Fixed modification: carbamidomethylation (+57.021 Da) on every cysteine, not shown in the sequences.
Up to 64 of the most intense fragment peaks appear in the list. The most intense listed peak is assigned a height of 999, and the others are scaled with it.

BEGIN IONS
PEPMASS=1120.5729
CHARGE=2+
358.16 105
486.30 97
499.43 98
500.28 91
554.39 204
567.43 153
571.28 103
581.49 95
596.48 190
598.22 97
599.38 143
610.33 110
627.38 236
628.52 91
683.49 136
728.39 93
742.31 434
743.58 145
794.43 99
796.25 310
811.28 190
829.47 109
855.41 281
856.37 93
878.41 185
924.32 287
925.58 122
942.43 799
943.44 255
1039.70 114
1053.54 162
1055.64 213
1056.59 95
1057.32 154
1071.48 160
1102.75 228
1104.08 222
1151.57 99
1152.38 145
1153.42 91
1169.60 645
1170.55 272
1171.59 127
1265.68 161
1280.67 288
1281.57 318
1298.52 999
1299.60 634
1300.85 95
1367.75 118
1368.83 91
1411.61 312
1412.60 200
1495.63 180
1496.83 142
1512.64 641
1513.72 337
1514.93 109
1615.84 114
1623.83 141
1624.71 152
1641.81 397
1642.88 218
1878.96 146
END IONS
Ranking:
  AGIEDIETLENLSLDQHSKK | 99%
PTMs: none | Precursor error: -0.9 ppm | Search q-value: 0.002 | From protein: PDZ domain-containing protein 8 (Pdzd8, B9EJ80) | Residues: 1089-1108 | Observed mass: 2239.131 Da
Marked peaks: b5 = 486.30; y4 = 499.43; a6 = 571.28; b6 = 599.38; y5-NH3 = 610.33; y5 = 627.38; y5+i = 628.52; b7 = 728.39; y6 = 742.31; b8-H2O = 811.28; b8 = 829.47; y7 = 855.41; y7+i = 856.37; b9-H2O = 924.32; y8 or b9 = 942.43; b10-H2O = 1053.54; y9 = 1055.64; y9+i = 1056.59; b10 = 1071.48; y10-H2O = 1151.57; y10 = 1169.60; y10+i = 1170.55; b12-H2O or y11-H2O = 1280.67; b12-NH3 or y11-NH3 = 1281.57; y11 = 1298.52; y11+i = 1299.60; b13-H2O = 1367.75; b13-H2O+i = 1368.83; y12 = 1411.61; y12+i = 1412.60; y13-NH3 = 1495.63; y13-NH3+i = 1496.83; y13 = 1512.64; y13+i = 1513.72; y14-H2O = 1623.83; y14-H2O+i = 1624.71; y14 = 1641.81; y14+i = 1642.88; b17 = 1878.96

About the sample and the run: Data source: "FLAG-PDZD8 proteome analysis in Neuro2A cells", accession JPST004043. Origin (species): Mus musculus. The digesting enzyme was trypsin. The experiment used LTQ Orbitrap as its mass spectrometer. MS2 resolution: low (0.5 m/z tolerance).